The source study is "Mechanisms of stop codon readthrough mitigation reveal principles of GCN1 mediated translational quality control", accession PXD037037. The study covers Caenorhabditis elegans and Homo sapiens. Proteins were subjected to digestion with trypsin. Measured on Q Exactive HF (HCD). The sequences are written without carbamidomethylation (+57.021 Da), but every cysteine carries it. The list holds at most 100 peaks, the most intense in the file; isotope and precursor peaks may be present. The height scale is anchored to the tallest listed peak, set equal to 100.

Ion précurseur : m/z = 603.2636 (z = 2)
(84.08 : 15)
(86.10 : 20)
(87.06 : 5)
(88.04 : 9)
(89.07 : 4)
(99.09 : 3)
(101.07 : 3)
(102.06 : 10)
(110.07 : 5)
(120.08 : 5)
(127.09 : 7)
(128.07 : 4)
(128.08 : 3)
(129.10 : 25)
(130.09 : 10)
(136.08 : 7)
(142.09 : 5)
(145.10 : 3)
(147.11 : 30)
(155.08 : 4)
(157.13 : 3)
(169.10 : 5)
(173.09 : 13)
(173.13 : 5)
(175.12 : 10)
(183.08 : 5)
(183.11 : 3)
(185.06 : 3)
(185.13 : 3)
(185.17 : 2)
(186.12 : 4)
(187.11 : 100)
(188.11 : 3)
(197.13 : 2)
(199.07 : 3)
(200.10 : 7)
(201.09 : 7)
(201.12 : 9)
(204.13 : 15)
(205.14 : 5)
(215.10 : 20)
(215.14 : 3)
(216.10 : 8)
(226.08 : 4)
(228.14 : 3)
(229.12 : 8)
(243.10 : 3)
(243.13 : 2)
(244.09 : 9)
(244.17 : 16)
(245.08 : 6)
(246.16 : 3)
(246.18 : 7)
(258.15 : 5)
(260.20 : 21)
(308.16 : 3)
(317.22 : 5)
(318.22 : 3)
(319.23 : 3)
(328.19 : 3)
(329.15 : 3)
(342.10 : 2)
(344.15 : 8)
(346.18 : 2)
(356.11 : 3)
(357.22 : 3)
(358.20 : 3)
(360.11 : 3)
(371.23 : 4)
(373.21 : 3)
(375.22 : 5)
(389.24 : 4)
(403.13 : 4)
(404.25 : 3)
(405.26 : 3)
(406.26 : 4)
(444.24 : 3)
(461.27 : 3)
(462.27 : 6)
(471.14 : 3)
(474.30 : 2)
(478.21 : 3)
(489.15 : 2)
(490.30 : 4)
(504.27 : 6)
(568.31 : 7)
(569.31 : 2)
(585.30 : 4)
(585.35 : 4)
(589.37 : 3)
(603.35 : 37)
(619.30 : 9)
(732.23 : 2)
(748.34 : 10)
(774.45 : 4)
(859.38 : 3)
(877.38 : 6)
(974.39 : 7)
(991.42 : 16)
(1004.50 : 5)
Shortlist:
  DVNEEDDELK: 99%
Mass error: +2.6 ppm | Explained intensity: 51% | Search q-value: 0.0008 | Source protein: Uncharacterized protein R144.12 (R144.12, Q629J5) | Protein positions: 317-326 | Organism: Caenorhabditis elegans | Neutral mass: 1204.513 Da | Order taken from the database: D1-V2
Interpreted peaks: {"187.11": "a2", "147.11": "y1", "129.10": "y1-H2O", "260.20": "y2", "215.10": "b2", "86.10": "Imm-L/I", "991.42": "y8", "84.08": "Imm-K-NH3", "748.34": "y6", "130.09": "y1-NH3", "102.06": "Imm-E", "244.09": "int NE", "619.30": "y5", "88.04": "a1", "216.10": "int NE-CO", "974.39": "y8-NH3", "877.38": "y7", "504.27": "y4", "245.08": "int ED", "87.06": "Imm-N", "389.24": "y3", "226.08": "int NE-H2O", "371.23": "y3-H2O", "329.15": "b3", "360.11": "int EDD", "188.11": "a2 M+1", "215.14": "int EL-CO", "489.15": "int EEDD", "243.13": "int EL", "342.10": "int EDD-H2O"}
Apparently also in the isolation window: AEDDGQVTTIR (2+, m/z 602.80): y1 175.12, b2 201.09, y4 490.30, y5 589.37, y7 774.45, y9 1004.50